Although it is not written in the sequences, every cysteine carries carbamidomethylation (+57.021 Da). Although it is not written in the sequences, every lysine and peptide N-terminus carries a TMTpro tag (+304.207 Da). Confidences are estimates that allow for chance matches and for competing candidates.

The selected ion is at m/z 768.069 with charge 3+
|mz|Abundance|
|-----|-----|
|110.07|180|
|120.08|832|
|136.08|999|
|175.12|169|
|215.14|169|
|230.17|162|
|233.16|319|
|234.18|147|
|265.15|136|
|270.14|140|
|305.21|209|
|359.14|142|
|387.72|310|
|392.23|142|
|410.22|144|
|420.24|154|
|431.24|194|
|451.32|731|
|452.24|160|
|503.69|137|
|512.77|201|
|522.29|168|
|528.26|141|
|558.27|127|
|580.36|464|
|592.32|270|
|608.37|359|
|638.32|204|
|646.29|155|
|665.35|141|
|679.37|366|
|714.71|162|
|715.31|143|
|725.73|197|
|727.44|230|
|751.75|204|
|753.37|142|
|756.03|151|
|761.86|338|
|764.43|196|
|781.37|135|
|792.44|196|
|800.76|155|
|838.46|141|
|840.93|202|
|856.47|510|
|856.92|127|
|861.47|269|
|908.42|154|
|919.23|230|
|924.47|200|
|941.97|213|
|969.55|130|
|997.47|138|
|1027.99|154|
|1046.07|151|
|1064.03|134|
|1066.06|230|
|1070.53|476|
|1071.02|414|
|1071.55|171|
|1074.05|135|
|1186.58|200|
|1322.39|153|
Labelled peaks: 136.08 is Imm-Y; 120.08 is Imm-F; 451.32 is y1; 856.47 is y4; 580.36 is y2; 679.37 is b4; 592.32 is b3; 727.44 is y3; 305.21 is intact tag; 1186.58 is b8; 792.44 is b5; 838.46 is y4-H2O; 969.55 is y5
Possible sequences:
* TGESLCYAFIEFEK (99%)
Modified residues: only the fixed ones; Calculated mass: 2301.1848 Da; Intensity explained: 35%; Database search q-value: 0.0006; Protein's organism: Homo sapiens; Measured neutral mass: 2301.185 Da

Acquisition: The sample originates from Homo sapiens. Recorded for this sample: run type: fraction series; material: spinal cord tissue; extract: high-pH reversed-phase peptide fraction; fraction: 87. The protease used was trypsin. Instrument: Orbitrap Astral (fragmentation by HCD).